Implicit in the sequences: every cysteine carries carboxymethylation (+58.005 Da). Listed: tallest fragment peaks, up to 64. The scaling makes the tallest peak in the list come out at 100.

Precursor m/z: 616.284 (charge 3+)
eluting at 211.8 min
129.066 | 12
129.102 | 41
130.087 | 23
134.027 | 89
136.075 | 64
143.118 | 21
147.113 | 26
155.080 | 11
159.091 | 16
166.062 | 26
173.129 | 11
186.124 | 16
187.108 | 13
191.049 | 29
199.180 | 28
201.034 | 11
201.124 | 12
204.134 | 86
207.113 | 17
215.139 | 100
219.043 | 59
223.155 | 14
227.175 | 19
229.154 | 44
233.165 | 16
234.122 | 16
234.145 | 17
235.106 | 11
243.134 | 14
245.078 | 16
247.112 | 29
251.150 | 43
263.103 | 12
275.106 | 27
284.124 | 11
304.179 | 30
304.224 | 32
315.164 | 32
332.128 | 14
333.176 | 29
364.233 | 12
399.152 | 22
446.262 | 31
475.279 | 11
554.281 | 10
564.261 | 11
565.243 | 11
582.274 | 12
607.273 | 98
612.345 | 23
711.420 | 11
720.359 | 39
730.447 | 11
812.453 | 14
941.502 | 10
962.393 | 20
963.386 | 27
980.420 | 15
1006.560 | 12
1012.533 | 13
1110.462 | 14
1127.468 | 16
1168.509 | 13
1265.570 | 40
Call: CGIIHPGEDFLCLEGK
Confidence: low, 50%
Competing matches: CGILHPGEDFLCLEGK (low, 50%)
The sequence fits with Ile and with Leu.
Observed mass: 1845.830 Da
Identified fragments (first sequence):
129.102 y(1)-H2O
130.087 y(1)-NH3
134.027 a(1)
147.113 y(1)
155.080 int. PG
186.124 y(2)-H2O
187.108 y(2)-NH3
191.049 a(2)
199.180 int. II-CO
201.034 b(2)-H2O
204.134 y(2)
215.139 int. LE-CO
219.043 b(2)
223.155 int. IH-CO
227.175 int. II
235.106 int. DF-CO
243.134 int. LE
245.078 int. ED
247.112 int. LC-CO
251.150 int. IH
263.103 int. DF
275.106 int. LC
284.124 int. PGE
315.164 y(3)-H2O
332.128 b(3)
333.176 y(3)
364.233 int. IIH
399.152 int. PGED
446.262 y(4)
564.261 b(5)-H2O
582.274 b(5)
607.273 y(5)
720.359 y(6)
962.393 b(9)-H2O
980.420 b(9)
1168.509 y(10)
1265.570 y(11)

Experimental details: The study's record names Callithrix jacchus and Mus musculus. The sample: health: normal; time: adult; extract: postsynaptic density fraction. Cleaved with trypsin. MS instrument: Q Exactive HF-X | fragmentation: HCD.